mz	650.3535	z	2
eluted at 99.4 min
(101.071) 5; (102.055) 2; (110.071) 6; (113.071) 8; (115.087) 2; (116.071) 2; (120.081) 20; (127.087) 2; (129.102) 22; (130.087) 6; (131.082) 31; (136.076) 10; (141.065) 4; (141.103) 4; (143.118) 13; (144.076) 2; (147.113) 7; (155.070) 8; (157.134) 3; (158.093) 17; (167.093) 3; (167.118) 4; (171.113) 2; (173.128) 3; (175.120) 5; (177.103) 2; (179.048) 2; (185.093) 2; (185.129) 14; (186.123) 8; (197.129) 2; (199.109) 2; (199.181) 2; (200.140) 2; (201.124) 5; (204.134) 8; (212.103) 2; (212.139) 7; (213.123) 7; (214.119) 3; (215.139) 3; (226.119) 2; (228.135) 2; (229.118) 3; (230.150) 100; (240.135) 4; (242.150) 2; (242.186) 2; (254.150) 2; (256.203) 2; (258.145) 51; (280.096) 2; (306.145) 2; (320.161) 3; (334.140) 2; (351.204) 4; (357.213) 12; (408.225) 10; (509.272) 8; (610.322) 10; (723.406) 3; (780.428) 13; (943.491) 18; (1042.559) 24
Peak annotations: [(120.081, "Imm-F"), (129.102, "y1-H2O"), (130.087, "y1-NH3"), (131.082, "a1"), (136.076, "Imm-Y"), (143.118, "int(GI-CO)"), (147.113, "y1"), (171.113, "int(GI)"), (186.123, "y2-H2O"), (197.129, "int(IT-H2O)"), (204.134, "y2"), (215.139, "int(IT)"), (230.150, "a2"), (240.135, "b2-H2O"), (258.145, "b2"), (306.145, "int(TGF)"), (320.161, "int(VYG)"), (351.204, "y3"), (357.213, "b3"), (408.225, "y4"), (509.272, "y5"), (610.322, "y6"), (723.406, "y7"), (780.428, "y8"), (943.491, "y9"), (1042.559, "y10")]
Candidates:
  [+57.0215]-TVVYGITTGFGK [0.70]

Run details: The sample material stems from Homo sapiens. The sample: material: skin stratum corneum (tape strip); clinical group: actinic keratosis lesion. The proteins were cleaved with trypsin. Note that the data were acquired on Q Exactive with HCD fragmentation.